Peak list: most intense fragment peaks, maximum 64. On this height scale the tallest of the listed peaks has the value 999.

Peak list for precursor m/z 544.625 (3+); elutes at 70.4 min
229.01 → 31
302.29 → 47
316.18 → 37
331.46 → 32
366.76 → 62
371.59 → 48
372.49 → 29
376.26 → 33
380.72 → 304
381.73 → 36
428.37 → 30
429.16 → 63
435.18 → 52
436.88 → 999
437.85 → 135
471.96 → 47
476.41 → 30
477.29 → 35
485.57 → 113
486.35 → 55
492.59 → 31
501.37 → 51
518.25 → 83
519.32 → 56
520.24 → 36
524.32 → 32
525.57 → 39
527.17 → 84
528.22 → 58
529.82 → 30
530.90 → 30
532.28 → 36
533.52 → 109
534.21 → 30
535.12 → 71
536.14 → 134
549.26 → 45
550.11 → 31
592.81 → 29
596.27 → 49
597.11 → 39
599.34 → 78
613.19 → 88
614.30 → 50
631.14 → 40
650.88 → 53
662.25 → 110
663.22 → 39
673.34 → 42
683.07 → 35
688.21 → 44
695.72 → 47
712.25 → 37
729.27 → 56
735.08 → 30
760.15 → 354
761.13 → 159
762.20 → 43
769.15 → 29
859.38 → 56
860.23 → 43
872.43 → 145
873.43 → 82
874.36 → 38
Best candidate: NKDC[Carbamidomethyl]LEPLLNFLR
Match confidence: 99%
PTMs: carbamidomethylation on C4
Formula: C72H118N20O21S
Calculated mass: 1630.8501 Da
Share of listed intensity explained: 52%
Backbone bonds with an ion: 6 of 12
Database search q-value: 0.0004
Peak identities: 380.72 -> b6^2, 435.18 -> y3, 436.88 -> y7^2, 485.57 -> b8^2, 518.25 -> b4, 549.26 -> y4, 613.19 -> b5-H2O, 631.14 -> b5, 662.25 -> y5, 663.22 -> y5 M+1, 760.15 -> b6, 761.13 -> b6 M+1, 872.43 -> y7, 873.43 -> y7 M+1

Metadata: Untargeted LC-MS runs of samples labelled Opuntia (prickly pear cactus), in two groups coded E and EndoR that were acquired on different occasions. The proteins underwent trypsin digestion. Frag. method: CID. Expect fragment mass errors of up to 0.5 m/z.